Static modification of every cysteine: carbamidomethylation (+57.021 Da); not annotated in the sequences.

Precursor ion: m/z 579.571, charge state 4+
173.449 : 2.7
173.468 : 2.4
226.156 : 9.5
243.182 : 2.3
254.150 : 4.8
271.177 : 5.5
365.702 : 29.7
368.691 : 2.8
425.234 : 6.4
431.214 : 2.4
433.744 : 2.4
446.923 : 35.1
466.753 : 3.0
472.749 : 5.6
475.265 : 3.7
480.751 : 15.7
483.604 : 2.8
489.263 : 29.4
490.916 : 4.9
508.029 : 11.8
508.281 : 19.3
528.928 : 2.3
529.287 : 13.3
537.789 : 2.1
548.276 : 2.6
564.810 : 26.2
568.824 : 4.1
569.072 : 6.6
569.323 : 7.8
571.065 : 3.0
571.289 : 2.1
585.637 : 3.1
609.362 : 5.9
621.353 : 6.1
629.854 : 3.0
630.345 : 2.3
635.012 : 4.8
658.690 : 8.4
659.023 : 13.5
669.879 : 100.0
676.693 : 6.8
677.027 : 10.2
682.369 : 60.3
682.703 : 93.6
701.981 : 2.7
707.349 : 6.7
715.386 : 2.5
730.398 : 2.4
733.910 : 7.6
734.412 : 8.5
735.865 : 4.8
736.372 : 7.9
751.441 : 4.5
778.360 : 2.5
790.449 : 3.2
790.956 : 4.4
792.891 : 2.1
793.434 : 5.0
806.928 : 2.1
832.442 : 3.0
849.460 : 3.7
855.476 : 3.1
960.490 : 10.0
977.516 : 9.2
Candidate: K[+43.0058]VAAGHELQPLAIVDQRPSSR [possible] / [+43.0058]-KVAAGHELQPLAIVDQRPSSR [unlikely]
Fragment annotation (best match): {"y12++": 669.879, "y19+++ iso1": 682.703, "y19+++": 682.369, "y12+++": 446.923, "y6++": 365.702, "b9++": 489.263, "y10++": 564.810, "b9-NH3++": 480.751, "y18+++ iso1": 659.023, "y9++": 529.287, "b9-NH3": 960.490, "b9": 977.516, "y13++ iso1": 734.412, "y18+++": 658.690, "b7": 736.372, "y13++": 733.910, "b8++": 425.234, "y11++": 621.353, "internal PLAIVD": 609.362, "y8++": 472.749, "b2": 271.177, "b15++": 793.434, "y17+++": 635.012, "b2-NH3": 254.150, "y14++ iso1": 790.956, "b8": 849.460, "y14++": 790.449, "b12++": 629.854, "b7++": 368.691, "y20+++": 715.386, "y6": 730.398, "a2": 243.182, "b10++": 537.789}

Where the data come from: Derived from Mus musculus. Recorded for this sample: run type: fraction series; strain: C57BL/6; material: cerebellum; extract: synaptosome fraction; treatment: DSSO cross-linking; fraction: SCX fraction 18. The protease here was trypsin. The spectra come from LTQ Orbitrap Elite, and fragmentation was by CID.